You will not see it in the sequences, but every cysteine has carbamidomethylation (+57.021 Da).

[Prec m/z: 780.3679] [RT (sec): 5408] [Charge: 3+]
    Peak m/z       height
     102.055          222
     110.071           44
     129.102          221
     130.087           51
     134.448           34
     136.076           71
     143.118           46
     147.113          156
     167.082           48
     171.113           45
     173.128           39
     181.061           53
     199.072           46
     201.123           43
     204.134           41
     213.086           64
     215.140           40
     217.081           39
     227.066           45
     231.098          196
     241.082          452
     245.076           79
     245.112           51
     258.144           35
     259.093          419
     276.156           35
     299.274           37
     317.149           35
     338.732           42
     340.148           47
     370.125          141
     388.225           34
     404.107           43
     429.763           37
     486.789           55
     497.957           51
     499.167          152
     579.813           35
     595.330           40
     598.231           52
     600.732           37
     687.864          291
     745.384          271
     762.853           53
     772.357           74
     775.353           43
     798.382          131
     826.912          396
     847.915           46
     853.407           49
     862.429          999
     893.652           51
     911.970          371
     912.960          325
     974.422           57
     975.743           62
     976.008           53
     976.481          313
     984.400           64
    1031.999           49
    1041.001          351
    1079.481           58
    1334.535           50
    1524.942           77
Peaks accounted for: 147.113: y1 +K, 486.789: y8^2+, 687.864: y11^2+ +WSE, 745.384: y12^2+ +D, 826.912: y13^2+ +Y, 862.429: y14^2+ +A, 911.970: y15^2+ +V, 976.481: y16^2+ +E, 1041.001: y17^2+ +E, 259.093: b2 +EE, 129.102: y1-H2O, 130.087: y1-NH3, 1031.999: y17-H2O^2+, 241.082: b2-H2O, 370.125: b3-H2O, 499.167: b4-H2O, 598.231: b5-H2O, 974.422: b16-H2O^2+, 102.055: a1, 231.098: a2, 143.118: internal VA-CO, 171.113: internal VA, 199.072: internal SE-H2O, 217.081: internal SE, 136.076: Y immonium
Best candidate: EEEEVAYDWSERNTNIARK (0.99)
Chemical formula: C99H151N29O37
Monoisotopic mass: 2338.0826 Da
Error: -0.3 ppm
Bond coverage: 9 of 18
Organism: Homo sapiens
Observed mass: 2338.082 Da
Order taken from the database: W9-E11, R12-R18

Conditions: The sample under study is from Homo sapiens. Conditions of this sample: method: Q Exactive, LC-MS/MS. Enzyme used for proteolysis: trypsin. The method of fragmentation was HCD.